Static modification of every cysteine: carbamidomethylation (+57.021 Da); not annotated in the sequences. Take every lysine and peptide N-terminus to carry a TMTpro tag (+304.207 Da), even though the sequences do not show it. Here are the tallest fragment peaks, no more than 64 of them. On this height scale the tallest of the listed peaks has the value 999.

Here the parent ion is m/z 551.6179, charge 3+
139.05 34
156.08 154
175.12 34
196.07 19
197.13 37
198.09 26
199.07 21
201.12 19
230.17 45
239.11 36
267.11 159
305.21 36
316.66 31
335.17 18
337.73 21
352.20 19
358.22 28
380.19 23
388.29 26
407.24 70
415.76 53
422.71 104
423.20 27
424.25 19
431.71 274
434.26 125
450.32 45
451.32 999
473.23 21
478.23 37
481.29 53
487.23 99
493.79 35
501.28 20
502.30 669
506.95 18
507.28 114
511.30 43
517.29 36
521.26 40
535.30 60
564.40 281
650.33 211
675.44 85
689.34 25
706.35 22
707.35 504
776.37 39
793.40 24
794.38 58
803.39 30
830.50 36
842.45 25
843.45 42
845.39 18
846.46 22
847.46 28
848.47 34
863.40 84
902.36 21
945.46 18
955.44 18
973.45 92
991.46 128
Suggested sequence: ETDGSS[Phospho]QIK
Match confidence: 95%
Monoisotopic mass: 1651.8315 Da; Observed mass: 1651.832 Da; Order not fixed by the main ion series: S6-Q7
Annotation: 305.21 [whole tag], 434.26 [b1], 451.32 [y1], 517.29 [b2-H2O], 535.30 [b2], 564.40 [y2], 650.33 [b3], 675.44 [y3-NH3], 689.34 [b4-H2O], 707.35 [b4], 776.37 [b5-H2O], 794.38 [b5], 863.40 [b6-H3PO4], 991.46 [b7-H3PO4]

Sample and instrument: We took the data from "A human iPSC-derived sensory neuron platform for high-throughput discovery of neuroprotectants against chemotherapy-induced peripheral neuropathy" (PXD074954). The specimen is from Homo sapiens. Recorded for this sample: run type: fraction series; extract: Fe-NTA phosphopeptide enrichment; fraction: 21. The enzyme used for digestion was trypsin. Fragment spectra were generated by HCD and measured on Orbitrap Ascend.